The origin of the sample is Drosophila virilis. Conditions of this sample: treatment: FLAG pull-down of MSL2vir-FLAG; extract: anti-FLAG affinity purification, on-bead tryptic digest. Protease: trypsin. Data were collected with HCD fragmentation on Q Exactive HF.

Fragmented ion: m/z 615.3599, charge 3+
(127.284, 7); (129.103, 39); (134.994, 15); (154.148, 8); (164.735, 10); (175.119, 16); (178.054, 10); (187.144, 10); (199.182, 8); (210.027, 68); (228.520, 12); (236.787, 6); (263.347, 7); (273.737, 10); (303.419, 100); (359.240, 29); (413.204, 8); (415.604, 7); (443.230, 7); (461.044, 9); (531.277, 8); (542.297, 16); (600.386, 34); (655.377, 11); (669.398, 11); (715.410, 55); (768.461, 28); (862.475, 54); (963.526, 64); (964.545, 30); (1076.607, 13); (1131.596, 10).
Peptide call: ILKAGGEVLTFDQLALR
Confidence in the match: confident
Alternatives: none in contention
Chemical formula: C84H142N22O24; Precursor error: +0.6 ppm; Explained intensity: 43%; Backbone bonds with an ion: 8 of 16; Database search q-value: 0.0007; Protein's organism: Drosophila virilis; Residues whose order the peaks leave open: I1-E7, Q13-L14, A15-L16
Interpreted peaks:
- y1, 175.119
- y3, 359.240
- y5, 600.386
- y6, 715.410
- y7, 862.475
- y8, 963.526
- y9, 1076.607
- b7, 669.398
- b8, 768.461
- a2, 199.182